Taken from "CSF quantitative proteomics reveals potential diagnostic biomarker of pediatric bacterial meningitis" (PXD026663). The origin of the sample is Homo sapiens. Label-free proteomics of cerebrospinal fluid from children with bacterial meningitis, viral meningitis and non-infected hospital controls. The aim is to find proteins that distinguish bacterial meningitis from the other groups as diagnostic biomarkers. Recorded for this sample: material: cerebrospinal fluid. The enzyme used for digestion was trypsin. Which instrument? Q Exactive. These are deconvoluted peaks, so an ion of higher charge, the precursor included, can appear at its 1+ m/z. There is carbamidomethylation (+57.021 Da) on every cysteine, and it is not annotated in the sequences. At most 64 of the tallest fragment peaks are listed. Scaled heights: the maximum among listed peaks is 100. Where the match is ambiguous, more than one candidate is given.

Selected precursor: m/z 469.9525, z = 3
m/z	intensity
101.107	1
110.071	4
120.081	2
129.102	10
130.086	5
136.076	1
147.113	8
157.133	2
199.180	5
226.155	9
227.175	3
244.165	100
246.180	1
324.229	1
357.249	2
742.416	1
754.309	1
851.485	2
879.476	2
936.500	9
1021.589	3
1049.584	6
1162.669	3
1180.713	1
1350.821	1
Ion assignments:
ion	m/z
K immonium	101.107
H immonium	110.071
y1-18	129.102
y1-17	130.086
y1	147.113
y2	246.180
b8	742.416
a9	851.485
b9	879.476
b10	936.500
a11	1021.589
b11	1049.584
b12	1162.669
y11	1180.713
y13	1350.821
First choice: GGIVRTGTHGLLVK
Confidence in the match: 0.99
Elemental formula: C62H110N20O17
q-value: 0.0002
Observed mass: 1406.836 Da
Order not shown by the fragments: G2-I3, V4-T8